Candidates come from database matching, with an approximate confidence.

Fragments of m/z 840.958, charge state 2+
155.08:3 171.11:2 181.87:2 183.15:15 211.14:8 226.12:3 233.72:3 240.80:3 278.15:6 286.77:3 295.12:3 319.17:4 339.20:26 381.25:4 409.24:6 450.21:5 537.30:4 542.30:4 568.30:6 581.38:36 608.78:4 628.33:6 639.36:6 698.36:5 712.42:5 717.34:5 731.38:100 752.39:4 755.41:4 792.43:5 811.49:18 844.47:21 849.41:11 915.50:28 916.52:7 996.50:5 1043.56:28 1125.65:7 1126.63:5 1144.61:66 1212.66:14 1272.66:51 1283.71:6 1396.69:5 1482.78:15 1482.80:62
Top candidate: PTPIQTQAIPAIMSGR 99%
Mods: none
Monoisotopic mass: 1679.9029 Da
Matched intensity: 71%
Bonds covered: 10 of 15
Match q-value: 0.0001
Source protein: Probable ATP-dependent RNA helicase DDX46 (DDX46, Q7L014)
Protein positions: 395-410
Explained peaks:
- a2, 171.11
- int PI-CO, 183.15
- int PI, 211.14
- b3-H2O, 278.15
- y3, 319.17
- int PIQ, 339.20
- a4, 381.25
- b4, 409.24
- y4, 450.21
- b5, 537.30
- int PIQTQ, 568.30
- y12-NH3(2+), 628.33
- y7, 731.38
- y15(2+), 792.43
- y8, 844.47
- y9, 915.50
- y10, 1043.56
- y11, 1144.61
- y12, 1272.66
- y14, 1482.80

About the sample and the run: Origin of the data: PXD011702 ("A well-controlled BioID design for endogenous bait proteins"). Species: Homo sapiens. The study develops a BioID proximity-labelling design for endogenous p53 in which a T2A-BirA* module is knocked into the TP53 locus and a base editor converts T2A cleavage into a p53-BirA* fusion, giving isogenic control and bait populations. Endogenous-design samples are compared with forced overexpression of p53-BirA* and parental controls by label-free quantification after doxorubicin treatment, in biological triplicate. Recorded for this sample: strain: HCT116; material: cells; treatment: doxorubicin and biotin; dose: doxorubicin 1 µM; biotin 50 µM; time: 24 h; medium: McCoy's 5A with dialyzed FBS; extract: streptavidin enrichment of biotinylated proteins. Protease for the digest: trypsin. Spectra from Q Exactive. Processing: isotope clusters collapsed and converted to charge 1; other peaks left as measured.